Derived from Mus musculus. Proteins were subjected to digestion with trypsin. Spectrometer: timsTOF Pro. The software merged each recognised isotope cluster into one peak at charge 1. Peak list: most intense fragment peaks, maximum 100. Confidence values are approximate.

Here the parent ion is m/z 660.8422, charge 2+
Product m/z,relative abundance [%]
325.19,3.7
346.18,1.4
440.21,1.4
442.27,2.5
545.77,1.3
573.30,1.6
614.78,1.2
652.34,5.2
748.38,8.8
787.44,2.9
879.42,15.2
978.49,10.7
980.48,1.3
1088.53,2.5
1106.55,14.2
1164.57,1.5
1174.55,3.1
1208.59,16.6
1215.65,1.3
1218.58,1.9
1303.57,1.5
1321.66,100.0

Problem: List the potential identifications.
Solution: LTQVMK[+86.0368]EETR, strong, 90%

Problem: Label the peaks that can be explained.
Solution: 325.19: b3-H2O, 440.21: y6^2, 442.27: b4, 573.30: b5, 652.34: prec-NH3^2, 748.38: y5, 787.44: b6, 879.42: y6, 978.49: y7, 1088.53: y8-H2O, 1106.55: y8

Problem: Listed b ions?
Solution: b4, b5 and b6.

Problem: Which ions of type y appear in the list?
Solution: y5, y6, y7 and y8.

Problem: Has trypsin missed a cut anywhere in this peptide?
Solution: No.

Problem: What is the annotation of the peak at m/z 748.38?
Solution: The peak at m/z 748.38 is y5: the last 5 residues (KEETR), charge 1+.